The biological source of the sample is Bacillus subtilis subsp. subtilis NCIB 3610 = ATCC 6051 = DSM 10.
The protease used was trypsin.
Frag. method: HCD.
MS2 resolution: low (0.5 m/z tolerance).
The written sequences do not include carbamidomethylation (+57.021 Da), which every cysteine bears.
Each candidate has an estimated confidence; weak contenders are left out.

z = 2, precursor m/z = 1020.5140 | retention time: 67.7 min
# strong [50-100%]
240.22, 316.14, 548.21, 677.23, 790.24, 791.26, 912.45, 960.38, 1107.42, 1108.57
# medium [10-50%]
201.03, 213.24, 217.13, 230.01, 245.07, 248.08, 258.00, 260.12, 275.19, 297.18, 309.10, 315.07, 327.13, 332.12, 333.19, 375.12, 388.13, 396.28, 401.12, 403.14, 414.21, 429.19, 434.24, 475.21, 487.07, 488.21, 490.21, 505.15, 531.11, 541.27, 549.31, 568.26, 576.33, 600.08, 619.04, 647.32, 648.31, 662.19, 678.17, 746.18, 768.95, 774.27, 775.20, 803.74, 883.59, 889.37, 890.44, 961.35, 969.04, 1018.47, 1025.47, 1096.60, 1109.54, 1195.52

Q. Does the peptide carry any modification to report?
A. Modifications to report: none.

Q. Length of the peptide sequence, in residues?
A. The peptide has 19 residues.

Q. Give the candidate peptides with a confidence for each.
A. GTVCSPFALFAVLENTGEK
Reliability: near certain, 99%
Close rivals: none close

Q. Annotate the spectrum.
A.
y3	333.19
y4	434.24
y5	548.21
y6	677.23
y7	790.24
y8	889.37
y9	960.38
y10	1107.42
b3	258.00
b5	505.15
y3-H2O	315.07
y5-NH3	531.11
b5-H2O	487.07
a3	230.01
y5 M+1	549.31
y6 M+1	678.17
y8 M+1	890.44
y9 M+1	961.35